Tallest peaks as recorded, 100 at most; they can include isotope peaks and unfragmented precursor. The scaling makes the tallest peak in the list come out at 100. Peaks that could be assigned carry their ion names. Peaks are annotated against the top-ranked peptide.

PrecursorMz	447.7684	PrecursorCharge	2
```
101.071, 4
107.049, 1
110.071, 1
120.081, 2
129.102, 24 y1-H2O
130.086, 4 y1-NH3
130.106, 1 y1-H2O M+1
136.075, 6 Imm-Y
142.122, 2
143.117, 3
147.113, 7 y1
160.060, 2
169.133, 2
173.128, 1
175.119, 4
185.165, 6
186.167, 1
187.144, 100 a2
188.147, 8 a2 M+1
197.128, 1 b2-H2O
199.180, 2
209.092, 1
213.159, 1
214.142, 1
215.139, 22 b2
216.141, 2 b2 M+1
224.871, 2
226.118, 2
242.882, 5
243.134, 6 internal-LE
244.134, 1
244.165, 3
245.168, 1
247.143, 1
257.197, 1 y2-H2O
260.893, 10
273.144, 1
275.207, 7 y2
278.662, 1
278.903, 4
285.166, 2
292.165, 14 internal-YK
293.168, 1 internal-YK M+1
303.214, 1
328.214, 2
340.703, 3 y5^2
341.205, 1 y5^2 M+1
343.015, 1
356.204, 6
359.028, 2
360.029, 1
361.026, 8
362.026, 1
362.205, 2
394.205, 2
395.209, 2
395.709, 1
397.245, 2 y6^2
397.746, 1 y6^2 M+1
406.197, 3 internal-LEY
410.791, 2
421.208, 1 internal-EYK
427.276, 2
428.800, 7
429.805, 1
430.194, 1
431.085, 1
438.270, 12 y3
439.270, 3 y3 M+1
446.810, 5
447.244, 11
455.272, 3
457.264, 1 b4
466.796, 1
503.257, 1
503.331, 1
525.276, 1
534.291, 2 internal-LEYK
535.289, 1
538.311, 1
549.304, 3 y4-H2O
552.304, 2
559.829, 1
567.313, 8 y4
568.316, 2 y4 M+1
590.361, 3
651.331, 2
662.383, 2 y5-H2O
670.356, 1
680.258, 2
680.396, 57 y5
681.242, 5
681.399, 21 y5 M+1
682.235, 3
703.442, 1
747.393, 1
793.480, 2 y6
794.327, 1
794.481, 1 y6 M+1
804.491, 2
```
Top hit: TILEYKK
ID confidence: confident, 99%
Modified residues: none
Theoretical neutral mass: 893.5222 Da
Error: +0.0 ppm
Bonds covered: 6 of 6
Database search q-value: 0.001
Residues the ladder does not order: none

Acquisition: Conditions of this sample: material: cell lysate; treatment: vehicle (DMSO); time: 4 h. The protein sample was treated with trypsin for digestion. MS/MS acquired on Orbitrap Fusion.